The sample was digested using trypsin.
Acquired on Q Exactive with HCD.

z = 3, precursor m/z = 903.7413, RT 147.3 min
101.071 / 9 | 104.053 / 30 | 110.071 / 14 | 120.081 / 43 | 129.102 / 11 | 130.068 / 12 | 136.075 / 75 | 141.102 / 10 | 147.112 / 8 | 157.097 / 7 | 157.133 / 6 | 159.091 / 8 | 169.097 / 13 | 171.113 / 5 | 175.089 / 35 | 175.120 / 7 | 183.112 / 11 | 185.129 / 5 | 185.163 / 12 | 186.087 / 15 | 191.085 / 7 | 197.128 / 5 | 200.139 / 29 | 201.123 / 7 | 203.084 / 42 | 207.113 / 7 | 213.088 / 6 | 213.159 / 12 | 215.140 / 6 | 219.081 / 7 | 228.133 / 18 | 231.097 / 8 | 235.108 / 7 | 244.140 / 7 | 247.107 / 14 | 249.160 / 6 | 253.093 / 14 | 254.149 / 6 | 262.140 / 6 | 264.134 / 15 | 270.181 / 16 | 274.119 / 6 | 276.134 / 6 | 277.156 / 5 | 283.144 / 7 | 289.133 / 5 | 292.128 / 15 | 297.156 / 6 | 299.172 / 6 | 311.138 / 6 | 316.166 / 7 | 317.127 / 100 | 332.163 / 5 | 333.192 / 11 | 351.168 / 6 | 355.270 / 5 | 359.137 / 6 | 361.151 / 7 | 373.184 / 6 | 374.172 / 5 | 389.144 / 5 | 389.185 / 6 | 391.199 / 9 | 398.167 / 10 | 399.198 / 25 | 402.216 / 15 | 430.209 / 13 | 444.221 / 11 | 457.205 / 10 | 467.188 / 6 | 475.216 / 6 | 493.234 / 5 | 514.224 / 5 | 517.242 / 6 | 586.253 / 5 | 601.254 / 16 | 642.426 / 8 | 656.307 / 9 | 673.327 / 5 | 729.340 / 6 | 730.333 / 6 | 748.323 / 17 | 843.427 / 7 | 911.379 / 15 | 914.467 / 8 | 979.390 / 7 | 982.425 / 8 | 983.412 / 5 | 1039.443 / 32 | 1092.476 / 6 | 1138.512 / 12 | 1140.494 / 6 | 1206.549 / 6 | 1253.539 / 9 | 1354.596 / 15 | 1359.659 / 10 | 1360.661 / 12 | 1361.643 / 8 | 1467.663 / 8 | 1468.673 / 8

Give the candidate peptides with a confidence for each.
MANLSGVGDSFYLTDVGAYFSDHDK (99%)

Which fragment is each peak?
104.053	imm. M
110.071	imm. H
120.081	imm. F
129.102	y1-H2O+
136.075	imm. Y
147.112	y1+
157.097	int. GV
175.089	a2+
183.112	int. LS-H2O
186.087	int. AN
197.128	int. LT-H2O
200.139	int. NL-CO
201.123	int. LS
203.084	b2+
207.113	int. SF-CO
215.140	int. LT
228.133	int. NL
235.108	int. SF
249.160	int. YL-CO
253.093	int. DH
262.140	y2+
277.156	int. YL
283.144	int. FY-CO
289.133	a3+
292.128	y5-H2O++
299.172	int. ANL
311.138	int. FY
317.127	b3+
391.199	int. VGAY
398.167	int. SFY
399.198	y3+
402.216	a4+
430.209	b4+
514.224	y4+
517.242	b5+
601.254	y5+
656.307	b7-NH3+
673.327	b7+
748.323	y6+
911.379	y7+
982.425	y8+
1039.443	y9+
1138.512	y10+
1140.494	y21++
1253.539	y11+
1354.596	y12+
1467.663	y13+
1468.673	y13+ M+1

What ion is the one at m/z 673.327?
Identity of m/z 673.327: b7+ - the first 7 residues (MANLSGV), charge 1+.

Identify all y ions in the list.
y1, y2, y3, y4, y5, y6, y7, y8, y9, y10, y11, y12, y13 and y21.